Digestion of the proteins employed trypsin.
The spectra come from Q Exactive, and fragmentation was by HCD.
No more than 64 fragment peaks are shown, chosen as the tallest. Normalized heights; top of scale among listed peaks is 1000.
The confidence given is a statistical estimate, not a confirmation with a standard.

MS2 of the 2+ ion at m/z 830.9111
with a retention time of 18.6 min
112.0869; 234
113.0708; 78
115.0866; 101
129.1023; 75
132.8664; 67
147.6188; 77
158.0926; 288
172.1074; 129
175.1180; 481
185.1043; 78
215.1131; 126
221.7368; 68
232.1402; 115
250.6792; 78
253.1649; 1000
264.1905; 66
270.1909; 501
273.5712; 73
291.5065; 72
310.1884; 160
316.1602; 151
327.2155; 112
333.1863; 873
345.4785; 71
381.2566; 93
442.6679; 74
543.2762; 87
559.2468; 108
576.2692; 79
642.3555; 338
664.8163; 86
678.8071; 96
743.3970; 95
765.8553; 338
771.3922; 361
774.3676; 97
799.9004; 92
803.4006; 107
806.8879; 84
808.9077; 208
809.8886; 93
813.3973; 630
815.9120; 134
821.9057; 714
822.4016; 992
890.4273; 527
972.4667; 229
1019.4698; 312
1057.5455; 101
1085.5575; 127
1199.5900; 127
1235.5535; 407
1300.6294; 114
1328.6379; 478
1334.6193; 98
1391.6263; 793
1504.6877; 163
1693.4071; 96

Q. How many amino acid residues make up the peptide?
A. Residue count: 15.

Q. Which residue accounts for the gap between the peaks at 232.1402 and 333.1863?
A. Observed 101.0461, residue mass 101.0477, matched to threonine (T).

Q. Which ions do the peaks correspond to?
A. 175.1180 (y1) | 232.1402 (y2) | 333.1863 (y3) | 576.2692 (y5) | 803.4006 (y7) | 890.4273 (y8) | 1019.4698 (y9) | 1235.5535 (y11) | 1334.6193 (y12) | 1391.6263 (y13) | 774.3676 (y14^2) | 270.1909 (b2) | 327.2155 (b3) | 642.3555 (b6) | 771.3922 (b7) | 972.4667 (b9) | 1085.5575 (b10) | 543.2762 (b10^2) | 1199.5900 (b11) | 1328.6379 (b12) | 664.8163 (b12^2) | 158.0926 (y1-NH3) | 215.1131 (y2-NH3) | 316.1602 (y3-NH3) | 559.2468 (y5-NH3) | 765.8553 (y14-NH3^2) | 253.1649 (b2-NH3) | 310.1884 (b3-NH3) | 743.3970 (a7) | 821.9057 (precursor-H2O^2) | 822.4016 (precursor-NH3^2) | 112.0869 (R-NH3 immonium)

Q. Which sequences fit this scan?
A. {"IRGVSEESNLNETGR": "firm, 99%"}

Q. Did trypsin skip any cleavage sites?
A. 1 found, after R2.

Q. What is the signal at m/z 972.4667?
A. mz=972.4667; ion=b9; description=the first 9 residues (IRGVSEESN), charge 1+

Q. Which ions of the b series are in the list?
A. b2, b3, b6, b7, b9, b10, b11 and b12.